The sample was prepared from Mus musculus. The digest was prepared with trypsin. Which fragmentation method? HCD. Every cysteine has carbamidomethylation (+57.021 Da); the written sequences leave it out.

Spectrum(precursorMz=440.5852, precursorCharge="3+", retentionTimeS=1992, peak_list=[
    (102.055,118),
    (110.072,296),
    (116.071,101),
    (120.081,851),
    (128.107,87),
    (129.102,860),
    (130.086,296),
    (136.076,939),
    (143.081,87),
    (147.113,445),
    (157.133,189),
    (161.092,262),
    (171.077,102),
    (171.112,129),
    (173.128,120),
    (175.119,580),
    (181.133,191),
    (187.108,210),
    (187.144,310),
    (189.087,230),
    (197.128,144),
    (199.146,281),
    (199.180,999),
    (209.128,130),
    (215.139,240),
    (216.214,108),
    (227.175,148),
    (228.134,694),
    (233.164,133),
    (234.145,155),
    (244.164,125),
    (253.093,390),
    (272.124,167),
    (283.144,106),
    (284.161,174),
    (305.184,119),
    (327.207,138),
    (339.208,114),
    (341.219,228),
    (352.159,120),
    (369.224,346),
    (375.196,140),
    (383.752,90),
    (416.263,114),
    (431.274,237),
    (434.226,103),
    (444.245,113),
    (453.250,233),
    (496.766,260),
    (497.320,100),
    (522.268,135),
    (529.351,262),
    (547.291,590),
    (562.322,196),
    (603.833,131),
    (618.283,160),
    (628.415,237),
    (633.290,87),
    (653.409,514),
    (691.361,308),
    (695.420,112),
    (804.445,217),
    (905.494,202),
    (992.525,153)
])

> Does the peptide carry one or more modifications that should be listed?
No, there is none to report.

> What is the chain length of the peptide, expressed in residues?
Residues: 12.

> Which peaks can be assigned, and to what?
147.113 [y_1 +K], 234.145 [y_2 +S], 305.184 [y_3 +A], 434.226 [y_4 +E], 562.322 [y_5 +K], 691.361 [y_6 +E], 804.445 [y_7 +L], 905.494 [y_8 +T], 453.250 [y_8²⁺], 992.525 [y_9 +S], 496.766 [y_9²⁺], 547.291 [y_10²⁺ +T], 603.833 [y_11²⁺ +I], 227.175 [b_2 +II], 129.102 [y_1-H2O], 130.086 [y_1-NH3], 444.245 [y_8-H2O²⁺], 199.180 [a_2], 102.055 [imm. E]

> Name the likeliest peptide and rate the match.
{"IITSTLEKEASK": "high"}

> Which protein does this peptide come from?
Peroxisomal bifunctional enzyme (Ehhadh, Q9DBM2), residues 337 to 348.

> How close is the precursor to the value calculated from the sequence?
Compared with the calculated m/z (440.5854), the error amounts to -0.5 ppm.

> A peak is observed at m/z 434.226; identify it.
The m/z 434.226 peak is y_4, meaning the last 4 residues (EASK), charge 1+.